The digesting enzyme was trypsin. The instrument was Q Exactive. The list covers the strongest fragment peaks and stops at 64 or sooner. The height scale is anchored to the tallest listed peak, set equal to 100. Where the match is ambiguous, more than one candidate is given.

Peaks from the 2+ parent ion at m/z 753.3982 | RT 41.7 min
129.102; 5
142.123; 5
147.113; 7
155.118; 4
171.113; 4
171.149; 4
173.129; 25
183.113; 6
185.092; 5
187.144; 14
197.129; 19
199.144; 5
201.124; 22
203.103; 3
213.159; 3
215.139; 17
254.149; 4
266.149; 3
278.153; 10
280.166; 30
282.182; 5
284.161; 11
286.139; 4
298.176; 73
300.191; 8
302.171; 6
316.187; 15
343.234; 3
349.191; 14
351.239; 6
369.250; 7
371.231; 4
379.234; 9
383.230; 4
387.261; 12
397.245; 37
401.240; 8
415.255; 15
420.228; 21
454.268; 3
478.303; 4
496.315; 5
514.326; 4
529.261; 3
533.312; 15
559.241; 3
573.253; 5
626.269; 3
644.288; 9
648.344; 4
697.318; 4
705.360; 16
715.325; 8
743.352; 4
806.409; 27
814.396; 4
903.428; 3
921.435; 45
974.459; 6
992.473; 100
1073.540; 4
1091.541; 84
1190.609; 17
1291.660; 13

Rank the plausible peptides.
  LTTVVADTGDIAAMK (confidence 99%)

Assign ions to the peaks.
992.47: y10
1091.54: y11
298.18: b3-H2O
921.44: y9
397.25: b4-H2O
806.41: y8
173.13: int TV-CO
201.12: int TV
420.23: y4
197.13: b2-H2O
1190.61: y12
215.14: b2
705.36: y7
415.26: b4
316.19: b3
533.31: y5
187.14: a2
349.19: y3
1291.66: y13
387.26: a4
284.16: int TTV-H2O
278.15: y2
300.19: int TVV
401.24: int TTVV
147.11: y1
302.17: int TTV
183.11: int TV-H2O
974.46: y10-H2O
185.09: int TT-H2O
496.32: b5-H2O
199.14: int VV
282.18: int TVV-H2O
129.10: y1-H2O
514.33: b5
171.15: int VV-CO
371.23: int TVVA
286.14: int VAD
171.11: int VA
648.34: y6
1073.54: y11-H2O
203.10: int TT
903.43: y9-H2O

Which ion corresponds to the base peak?
Peak m/z 992.473 -> y10: the last 10 residues (ADTGDIAAMK), charge 1+.

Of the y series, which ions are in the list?
y1, y2, y3, y4, y5, y6, y7, y8, y9, y10, y11, y12 and y13.

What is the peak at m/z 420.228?
m/z 420.228 is identified as y4, representing the last 4 residues (AAMK), charge 1+.